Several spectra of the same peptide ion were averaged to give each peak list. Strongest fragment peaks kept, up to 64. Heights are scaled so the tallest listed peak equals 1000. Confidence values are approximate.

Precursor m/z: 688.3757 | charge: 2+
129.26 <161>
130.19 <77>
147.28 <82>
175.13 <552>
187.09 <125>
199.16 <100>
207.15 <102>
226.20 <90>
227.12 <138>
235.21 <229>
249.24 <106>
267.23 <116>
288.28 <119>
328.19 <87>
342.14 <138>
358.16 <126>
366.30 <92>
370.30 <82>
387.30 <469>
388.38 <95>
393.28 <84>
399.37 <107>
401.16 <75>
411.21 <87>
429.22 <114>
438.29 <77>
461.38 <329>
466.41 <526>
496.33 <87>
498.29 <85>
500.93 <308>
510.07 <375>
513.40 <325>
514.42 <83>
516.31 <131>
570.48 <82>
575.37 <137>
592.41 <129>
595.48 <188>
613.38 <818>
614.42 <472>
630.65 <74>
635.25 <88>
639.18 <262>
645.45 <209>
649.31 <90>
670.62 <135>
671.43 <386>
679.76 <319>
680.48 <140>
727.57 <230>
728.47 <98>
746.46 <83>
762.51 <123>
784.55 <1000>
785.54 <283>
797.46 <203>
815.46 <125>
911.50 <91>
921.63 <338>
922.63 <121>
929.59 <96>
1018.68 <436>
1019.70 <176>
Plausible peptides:
* VSGNPHGLTPLQR	99%
Modifications: none; Chemical formula: C59H98N20O18; Calculated monoisotopic mass: 1374.7368 Da; Bond coverage: 9 of 12; Residues whose order the peaks leave open: G3-N4, P10-Q12
Ions assigned: 784.55 = y7 | 175.13 = y1 | 1018.68 = y9 | 510.07 = y9++ | 921.63 = y8 | 461.38 = y8++ | 513.40 = y4 | 679.76 = precursor-H2O++ | 785.54 = y7 iso1 | 639.18 = y12++ | 727.57 = y6 | 595.48 = y11++ | 1019.70 = y9 iso1 | 575.37 = b6-NH3 | 592.41 = b6 | 358.16 = b4 | 187.09 = b2 | 762.51 = b8 | 922.63 = y8 iso1 | 728.47 = y6 iso1 | 226.20 = b3-H2O | 649.31 = b7 | 496.33 = y4-NH3 | 514.42 = y4 iso1 | 438.29 = b5-NH3

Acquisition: The sample was obtained from Zea mays. Fragmentation was carried out by HCD. Fragment tolerance: 0.5 m/z.